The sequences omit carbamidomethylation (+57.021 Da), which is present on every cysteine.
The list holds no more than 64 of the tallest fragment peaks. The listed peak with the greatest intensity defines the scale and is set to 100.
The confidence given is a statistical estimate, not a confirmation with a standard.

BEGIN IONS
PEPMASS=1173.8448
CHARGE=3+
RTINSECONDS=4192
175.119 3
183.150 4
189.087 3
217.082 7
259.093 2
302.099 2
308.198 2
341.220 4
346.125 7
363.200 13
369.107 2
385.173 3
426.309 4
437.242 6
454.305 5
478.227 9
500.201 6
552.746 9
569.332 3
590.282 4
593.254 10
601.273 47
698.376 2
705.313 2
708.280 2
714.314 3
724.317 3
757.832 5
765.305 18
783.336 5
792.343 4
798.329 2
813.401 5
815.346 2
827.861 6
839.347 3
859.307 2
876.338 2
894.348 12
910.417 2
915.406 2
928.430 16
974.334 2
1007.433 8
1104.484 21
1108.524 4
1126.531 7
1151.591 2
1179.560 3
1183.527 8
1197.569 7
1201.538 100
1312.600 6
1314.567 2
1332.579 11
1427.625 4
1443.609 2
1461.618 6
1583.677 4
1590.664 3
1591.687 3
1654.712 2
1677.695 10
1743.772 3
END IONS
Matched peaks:
  175.119 y1
  189.087 int TS
  217.082 int SE
  259.093 int EE
  302.099 int ADD
  308.198 int PPL
  341.220 b4
  346.125 int SEE
  363.200 y3
  385.173 int DPTA
  426.309 a5
  437.242 int PPLE
  454.305 b5
  478.227 y4
  500.201 int PTADD
  552.746 y10(2+)
  569.332 b6
  593.254 y5
  601.273 y11(2+)
  698.376 b7
  708.280 y6
  765.305 y7
  813.401 b8
  839.347 y15(2+)
  876.338 y8-H2O
  894.348 y8
  910.417 b9-H2O
  915.406 y17-H2O(2+)
  928.430 b9
  1007.433 y9
  1104.484 y10
  1108.524 b11-H2O
  1126.531 b11
  1179.560 b12-H2O
  1183.527 y11-H2O
  1197.569 b12
  1201.538 y11
  1312.600 b13
  1314.567 y12-H2O
  1332.579 y12
  1427.625 b14
  1443.609 y13-H2O
  1461.618 y13
  1583.677 b16-H2O
  1590.664 y14
  1654.712 b17-H2O
  1677.695 y15
  1743.772 b18
Proposed sequence: LGLGIDEDDPTADDSSAAVSEEMPPLEGDDDTSR (99%)
Modifications: none | Calculated monoisotopic mass: 3518.5002 Da | Precursor error: +3.5 ppm | Share of listed intensity explained: 90% | Bond coverage: 25 of 33 | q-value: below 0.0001 | Order not fixed by the main ion series: L1-G4, P10-T11, S15-A18, T32-S33

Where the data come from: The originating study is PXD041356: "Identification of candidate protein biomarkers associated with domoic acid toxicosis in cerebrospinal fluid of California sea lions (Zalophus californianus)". Species of origin: Zalophus californianus. The enzyme used for digestion was trypsin. MS/MS acquired on Orbitrap Fusion Lumos.